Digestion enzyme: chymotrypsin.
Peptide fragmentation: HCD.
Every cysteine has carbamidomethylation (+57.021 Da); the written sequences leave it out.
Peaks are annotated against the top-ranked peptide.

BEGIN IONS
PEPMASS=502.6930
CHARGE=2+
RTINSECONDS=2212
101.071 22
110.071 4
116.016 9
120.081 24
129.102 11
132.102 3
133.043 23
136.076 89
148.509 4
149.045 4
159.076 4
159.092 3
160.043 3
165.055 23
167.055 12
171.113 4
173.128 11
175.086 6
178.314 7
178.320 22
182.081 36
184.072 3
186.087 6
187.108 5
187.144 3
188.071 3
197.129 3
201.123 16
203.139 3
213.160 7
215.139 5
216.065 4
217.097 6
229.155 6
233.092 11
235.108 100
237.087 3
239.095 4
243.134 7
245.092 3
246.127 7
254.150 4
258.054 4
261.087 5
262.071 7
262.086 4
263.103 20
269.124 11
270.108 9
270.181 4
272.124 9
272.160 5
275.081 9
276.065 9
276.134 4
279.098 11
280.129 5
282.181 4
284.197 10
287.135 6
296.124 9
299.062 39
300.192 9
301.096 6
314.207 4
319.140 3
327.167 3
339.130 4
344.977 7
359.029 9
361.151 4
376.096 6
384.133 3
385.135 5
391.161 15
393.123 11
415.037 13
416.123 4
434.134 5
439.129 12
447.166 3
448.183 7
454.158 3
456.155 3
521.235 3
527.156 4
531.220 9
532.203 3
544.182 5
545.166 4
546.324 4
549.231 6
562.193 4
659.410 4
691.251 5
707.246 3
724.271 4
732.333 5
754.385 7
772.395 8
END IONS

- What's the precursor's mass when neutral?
  It is 1003.371 Da, since (m/z − 1.00728) × 2 gives that value.

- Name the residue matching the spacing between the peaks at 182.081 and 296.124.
  The distance between the peaks is 114.043, which fits the residue mass of asparagine (N), 114.043.

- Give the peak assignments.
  {"182.08": "y1", "296.12": "y2", "456.16": "y3", "263.10": "b2", "391.16": "b3", "448.18": "b4", "549.23": "b5", "279.10": "y2-NH3", "439.13": "y3-NH3", "724.27": "y6-H2O", "245.09": "b2-H2O", "531.22": "b5-H2O", "532.20": "b5-NH3", "691.25": "b6-H2O", "235.11": "a2", "521.24": "a5", "269.12": "QGT-H2O internal", "287.14": "QGT internal", "447.17": "QGTC internal", "101.07": "imm(Q)", "120.08": "imm(F)", "133.04": "imm(C(cam))", "136.08": "imm(Y)"}

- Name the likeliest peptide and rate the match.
  DFQGTCNY [99%]

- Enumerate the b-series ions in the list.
  b2, b3, b4 and b5.

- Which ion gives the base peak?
  The ion a2 accounts for m/z 235.108: the first 2 residues (DF), charge 1+, minus CO.

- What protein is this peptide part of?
  IgGFc-binding protein (FCGBP, Q9Y6R7), residues 1690 to 1697.